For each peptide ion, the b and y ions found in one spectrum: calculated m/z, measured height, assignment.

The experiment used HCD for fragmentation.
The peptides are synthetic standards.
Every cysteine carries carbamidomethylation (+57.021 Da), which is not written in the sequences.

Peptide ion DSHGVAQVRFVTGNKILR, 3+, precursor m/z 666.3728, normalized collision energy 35
<pre>
175.1190:15.0 <y1>
288.2030:2.0 <y2>
340.1252:9.0 <b3>
397.1466:9.0 <b4>
496.2150:3.0 <b5>
567.2521:1.0 <b6>
602.3697:3.0 <y10++>
651.9039:3.0 <y11++>
700.4464:3.0 <y6>
715.9332:6.0 <y12++>
751.4517:29.0 <y13++>
800.9859:19.0 <y14++>
801.4941:19.0 <y7>
829.4966:100.0 <y15++>
898.0261:6.0 <y16++>
900.5625:3.0 <y8>
1047.6310:5.0 <y9>
</pre>

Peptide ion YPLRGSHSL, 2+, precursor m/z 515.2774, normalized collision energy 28
<pre>
110.0706:3.0 <imm. H>
132.1019:6.0 <y1>
219.1339:36.0 <y2>
261.1234:5.0 <b2>
356.1928:5.0 <y3>
385.2194:2.0 <y7++>
406.2141:77.0 <b7++>
433.7458:76.0 <y8++>
449.7301:100.0 <b8++>
500.2463:4.0 <y5>
530.3085:5.0 <b4>
587.3300:2.0 <b5>
656.3475:8.0 <y6>
674.3621:14.0 <b6>
769.4315:22.0 <y7>
811.4210:44.0 <b7>
866.4843:25.0 <y8>
898.4530:2.0 <b8>
</pre>

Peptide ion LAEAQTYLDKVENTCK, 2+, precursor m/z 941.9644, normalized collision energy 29
<pre>
147.1128:12.0 <y1>
185.1284:44.0 <b2>
307.1435:36.0 <y2>
314.1711:52.0 <b3>
385.2082:31.0 <b4>
408.1911:19.0 <y3>
513.2667:19.0 <b5>
522.2341:38.0 <y4>
614.3144:17.0 <b6>
635.3108:7.0 <y10++>
651.2767:41.0 <y5>
685.8347:18.0 <y11++>
749.8640:31.0 <y12++>
750.3451:33.0 <y6>
777.3777:13.0 <b7>
785.3825:84.0 <y13++>
849.9038:70.0 <y14++>
878.4400:47.0 <y7>
885.4224:34.0 <y15++>
890.4618:8.0 <b8>
993.4670:67.0 <y8>
1005.4888:11.0 <b9>
1106.5510:68.0 <y9>
1133.5837:6.0 <b10>
1232.6521:18.0 <b11>
1269.6144:83.0 <y10>
1361.6947:17.0 <b12>
1370.6620:100.0 <y11>
1475.7377:12.0 <b13>
1498.7206:32.0 <y12>
1569.7577:14.0 <y13>
1576.7853:9.0 <b14>
1698.8003:7.0 <y14>
1736.8159:6.0 <b15>
</pre>

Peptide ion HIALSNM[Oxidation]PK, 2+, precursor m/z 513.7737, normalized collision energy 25
<pre>
244.1656:11.0 <y2>
251.1503:92.0 <b2>
322.1874:8.0 <b3>
391.2010:1.0 <y3>
392.1945:2.0 <b7++>
435.2714:5.0 <b4>
445.2442:2.0 <y8++>
522.3035:1.0 <b5>
592.2759:8.0 <y5>
636.3464:2.0 <b6>
705.3600:11.0 <y6>
776.3971:100.0 <y7>
783.3818:6.0 <b7>
889.4811:19.0 <y8>
</pre>

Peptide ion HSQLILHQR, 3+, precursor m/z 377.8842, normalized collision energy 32
<pre>
175.1190:100.0 <y1>
220.6219:25.0 <y3++>
225.0982:32.0 <b2>
303.1775:49.0 <y2>
353.1568:63.0 <b3>
440.2365:94.0 <y3>
466.2408:75.0 <b4>
553.3205:89.0 <y4>
666.4045:24.0 <y5>
779.4886:18.0 <y6>
</pre>

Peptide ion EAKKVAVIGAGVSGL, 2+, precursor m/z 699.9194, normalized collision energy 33
<pre>
132.1019:48.0 <y1>
189.1234:41.0 <y2>
276.1554:100.0 <y3>
329.1819:8.0 <b3>
363.7291:7.0 <b7++>
432.2453:11.0 <y5>
457.2769:30.0 <b4>
512.8111:53.0 <b11++>
556.3453:43.0 <b5>
560.3038:24.0 <y7>
562.3453:16.0 <b12++>
605.8613:14.0 <b13++>
627.3824:48.0 <b6>
673.3879:25.0 <y8>
726.4509:72.0 <b7>
839.5349:56.0 <b8>
896.5564:17.0 <b9>
967.5935:30.0 <b10>
1024.6150:53.0 <b11>
1123.6833:11.0 <b12>
</pre>